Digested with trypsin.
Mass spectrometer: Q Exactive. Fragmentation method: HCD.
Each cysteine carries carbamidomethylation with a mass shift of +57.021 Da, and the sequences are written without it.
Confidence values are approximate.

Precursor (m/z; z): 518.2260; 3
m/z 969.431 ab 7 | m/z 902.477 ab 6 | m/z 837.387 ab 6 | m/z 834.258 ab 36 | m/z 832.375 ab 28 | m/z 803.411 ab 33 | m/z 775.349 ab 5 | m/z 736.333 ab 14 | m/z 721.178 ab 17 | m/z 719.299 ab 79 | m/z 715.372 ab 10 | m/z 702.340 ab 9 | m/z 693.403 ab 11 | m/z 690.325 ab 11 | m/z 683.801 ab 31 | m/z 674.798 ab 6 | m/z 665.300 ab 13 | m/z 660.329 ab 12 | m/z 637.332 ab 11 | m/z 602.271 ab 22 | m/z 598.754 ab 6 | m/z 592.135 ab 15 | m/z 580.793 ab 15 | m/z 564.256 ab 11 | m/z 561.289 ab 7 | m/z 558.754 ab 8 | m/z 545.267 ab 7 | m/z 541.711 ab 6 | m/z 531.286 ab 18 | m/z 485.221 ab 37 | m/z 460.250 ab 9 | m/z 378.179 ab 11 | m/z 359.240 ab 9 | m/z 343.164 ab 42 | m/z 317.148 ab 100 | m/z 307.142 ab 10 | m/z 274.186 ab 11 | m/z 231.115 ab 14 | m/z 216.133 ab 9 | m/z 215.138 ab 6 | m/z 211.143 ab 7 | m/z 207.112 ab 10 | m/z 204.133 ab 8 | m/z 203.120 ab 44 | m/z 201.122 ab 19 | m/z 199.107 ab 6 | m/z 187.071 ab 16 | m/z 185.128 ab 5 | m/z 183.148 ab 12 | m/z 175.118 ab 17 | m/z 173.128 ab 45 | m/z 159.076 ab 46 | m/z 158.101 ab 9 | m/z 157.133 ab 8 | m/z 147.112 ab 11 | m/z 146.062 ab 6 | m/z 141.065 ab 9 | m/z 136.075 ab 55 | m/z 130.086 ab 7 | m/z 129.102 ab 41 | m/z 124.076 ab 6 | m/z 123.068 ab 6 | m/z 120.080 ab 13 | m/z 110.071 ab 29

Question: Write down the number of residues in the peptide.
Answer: The peptide has 14 residues.

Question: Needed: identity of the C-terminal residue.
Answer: That is arginine (R).

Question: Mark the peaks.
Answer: Imm-H 110.071; Imm-F 120.080; Imm-Y 136.075; a2 159.076; y1 175.118; b2 187.071; y3 359.240; y9++ 485.221; y5 531.286; y10++ 558.754; y11++ 602.271; y6 660.329; y12-H2O++ 674.798; y12++ 683.801; y7 775.349; y8 832.375; y9 969.431

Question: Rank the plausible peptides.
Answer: DAYSFHGDEGDLAR
Confidence in the match: near certain

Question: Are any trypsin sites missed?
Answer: Missed cleavages: none.

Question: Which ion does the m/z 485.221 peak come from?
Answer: Ion: y9++. m/z: 485.221. Corresponds to the last 9 residues (HGDEGDLAR), charge 2+.